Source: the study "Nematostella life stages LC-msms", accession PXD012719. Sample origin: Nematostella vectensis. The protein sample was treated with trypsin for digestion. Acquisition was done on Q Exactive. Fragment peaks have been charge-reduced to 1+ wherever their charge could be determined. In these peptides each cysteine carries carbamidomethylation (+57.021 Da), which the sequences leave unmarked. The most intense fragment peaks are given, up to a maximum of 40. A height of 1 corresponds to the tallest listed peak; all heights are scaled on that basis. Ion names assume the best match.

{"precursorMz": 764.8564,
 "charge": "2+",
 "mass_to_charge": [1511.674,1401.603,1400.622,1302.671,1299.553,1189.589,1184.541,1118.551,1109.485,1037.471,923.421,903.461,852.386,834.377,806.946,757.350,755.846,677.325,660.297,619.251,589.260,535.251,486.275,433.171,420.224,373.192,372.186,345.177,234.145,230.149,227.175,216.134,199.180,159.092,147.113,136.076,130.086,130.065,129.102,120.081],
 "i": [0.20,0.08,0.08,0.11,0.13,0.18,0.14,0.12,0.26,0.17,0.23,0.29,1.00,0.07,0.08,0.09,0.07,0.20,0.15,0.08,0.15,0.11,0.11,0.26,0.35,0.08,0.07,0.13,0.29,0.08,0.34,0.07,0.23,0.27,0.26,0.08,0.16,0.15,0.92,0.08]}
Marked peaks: y1 +K (147.11), y2 +S (234.15), y3 +W (420.22), y4 +D (535.25), y7 +PGY (852.39), y8 +A (923.42), y9 +N (1037.47), y10 +F (1184.54), y11 +D (1299.55), y12 +T (1400.62), b2 +KT (230.15), b3 +D (345.18), b6 +FNA (677.33), b10 (1109.49), y1-H2O (129.10), y1-NH3 (130.09), y2-H2O (216.13), y7-H2O (834.38), b5-NH3 (589.26), b6-NH3 (660.30), b7-NH3 (757.35), parent-H2O++ (755.85), internal PGYD (433.17), internal PGYDW (619.25), imm. F (120.08), imm. Y (136.08), imm. W (159.09)
Plausible peptides: {"KTDFNAPGYDWSK": "confident, 99%"}
Modifications: none
Chemical formula: C70H97N17O22
Monoisotopic mass: 1527.6994 Da
Precursor mass error: -0.8 ppm
Cleavages seen: 10 of 12
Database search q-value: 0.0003
Protein: GH18 domain-containing protein (NEMVEDRAFT_v1g171613, A7SKK4)
Residues: 57-69
Observed mass: 1527.698 Da